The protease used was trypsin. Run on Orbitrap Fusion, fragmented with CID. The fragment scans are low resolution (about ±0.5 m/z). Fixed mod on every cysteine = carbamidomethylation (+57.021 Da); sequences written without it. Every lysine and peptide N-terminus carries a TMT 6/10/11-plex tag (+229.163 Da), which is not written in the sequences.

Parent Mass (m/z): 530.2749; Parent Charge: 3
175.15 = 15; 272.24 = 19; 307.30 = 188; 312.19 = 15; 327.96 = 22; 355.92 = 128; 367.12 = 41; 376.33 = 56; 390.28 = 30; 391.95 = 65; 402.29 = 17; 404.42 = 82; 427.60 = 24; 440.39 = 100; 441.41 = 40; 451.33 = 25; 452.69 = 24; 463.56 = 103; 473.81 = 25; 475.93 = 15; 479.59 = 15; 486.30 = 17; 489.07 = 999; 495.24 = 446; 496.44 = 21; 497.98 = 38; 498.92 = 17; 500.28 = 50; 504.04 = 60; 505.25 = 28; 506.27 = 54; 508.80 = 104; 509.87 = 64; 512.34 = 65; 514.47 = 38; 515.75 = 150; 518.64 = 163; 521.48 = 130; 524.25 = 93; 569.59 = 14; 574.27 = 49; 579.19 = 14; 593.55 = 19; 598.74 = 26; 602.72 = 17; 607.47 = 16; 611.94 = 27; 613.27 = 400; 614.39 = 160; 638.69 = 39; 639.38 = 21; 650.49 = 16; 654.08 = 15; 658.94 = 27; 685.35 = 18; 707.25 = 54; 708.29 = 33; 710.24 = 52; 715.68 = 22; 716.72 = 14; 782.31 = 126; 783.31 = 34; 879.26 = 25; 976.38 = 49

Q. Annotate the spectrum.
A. y7 = 782.31; y8 = 879.26; y8(2+) = 440.39; y9 = 976.38; y9(2+) = 489.07; y11(2+) = 611.94; b1 = 367.12; b3 = 613.27; b3(2+) = 307.30; b4 = 710.24; b4(2+) = 355.92; b5(2+) = 404.42; b6(2+) = 452.69; parent-H2O(3+) = 524.25; y7 isotope = 783.31

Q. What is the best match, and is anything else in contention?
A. HMDPPPAPVQDR, near certain

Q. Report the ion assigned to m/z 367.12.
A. m/z 367.12 is assigned as b1, that is, the first residue (H), charge 1+.